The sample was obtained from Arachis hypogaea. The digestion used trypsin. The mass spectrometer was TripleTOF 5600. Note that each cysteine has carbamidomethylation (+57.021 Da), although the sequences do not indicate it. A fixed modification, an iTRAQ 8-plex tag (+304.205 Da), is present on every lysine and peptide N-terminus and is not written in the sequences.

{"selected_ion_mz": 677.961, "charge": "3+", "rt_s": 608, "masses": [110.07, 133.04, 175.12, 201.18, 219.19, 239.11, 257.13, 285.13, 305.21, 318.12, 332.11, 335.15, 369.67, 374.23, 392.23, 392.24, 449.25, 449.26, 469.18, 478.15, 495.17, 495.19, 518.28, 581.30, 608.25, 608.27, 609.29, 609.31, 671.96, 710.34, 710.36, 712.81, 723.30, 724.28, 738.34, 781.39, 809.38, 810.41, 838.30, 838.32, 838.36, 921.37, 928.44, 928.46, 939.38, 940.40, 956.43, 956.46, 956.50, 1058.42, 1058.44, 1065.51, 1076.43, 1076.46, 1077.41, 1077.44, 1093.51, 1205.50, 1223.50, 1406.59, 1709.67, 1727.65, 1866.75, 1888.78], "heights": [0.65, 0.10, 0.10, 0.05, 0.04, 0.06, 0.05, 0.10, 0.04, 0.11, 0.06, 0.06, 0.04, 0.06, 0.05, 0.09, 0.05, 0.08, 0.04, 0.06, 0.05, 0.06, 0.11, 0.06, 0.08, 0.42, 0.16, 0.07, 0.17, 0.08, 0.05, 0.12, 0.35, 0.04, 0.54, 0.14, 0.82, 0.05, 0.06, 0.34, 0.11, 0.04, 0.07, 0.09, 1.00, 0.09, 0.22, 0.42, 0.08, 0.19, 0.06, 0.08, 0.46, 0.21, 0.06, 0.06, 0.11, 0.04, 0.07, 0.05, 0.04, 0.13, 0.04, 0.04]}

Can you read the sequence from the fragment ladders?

Taking the precursor at m/z 677.961 with its charge of 3+, we get a neutral mass of 2030.861 Da.

The y ions, taken from the C-terminus, build up from water plus a proton (19.018):
y1 175.12: +156.10 = R
y2 335.15: +160.03 = C(+57.02)
y3 495.19: +160.04 = C(+57.02)
y4 608.27: +113.08 = L/I
y5 723.30: +115.03 = D
y6 838.32: +115.02 = D
y7 939.38: +101.06 = T
y8 1076.43: +137.05 = H
y9 1223.50: +147.07 = F
MH+ minus the last y ion: 808.37 = an unresolved gap

b-ion series, N-terminus onward, starting at 1.007 (a proton):
b1 392.24: +391.23 = S with the terminal +304.21
b2 449.26: +57.02 = G
b3 609.29: +160.03 = C(+57.02)
b4 738.34: +129.05 = E
b5 809.38: +71.04 = A
b6 956.46: +147.08 = F
b7 1093.51: +137.05 = H

Matched peptide: SGCEAFHTDDLCCR. Calculated mass: 2030.855 Da. The steps do not tell L from I, so the letters chosen there are not shown by the ladders.

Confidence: firm
Matched peaks: 175.12 y1 +R; 335.15 y2 +C; 495.19 y3 +C; 608.27 y4 +L; 723.30 y5 +D; 838.32 y6 +D; 939.38 y7 +T; 1076.43 y8 +H; 1223.50 y9 +F; 392.24 b1 +S; 449.26 b2 +G; 609.29 b3 +C; 738.34 b4 +E; 809.38 b5 +A; 956.46 b6 +F; 1093.51 b7 +H; 712.81 b10^2 +TDD; 318.12 y2-NH3; 478.15 y3-NH3; 1058.42 y8-H2O; 1205.50 y9-H2O; 1406.59 b10-H2O; 581.30 a3; 781.39 a5; 1065.51 a7; 671.96 prec-H2O^3; 332.11 int TDD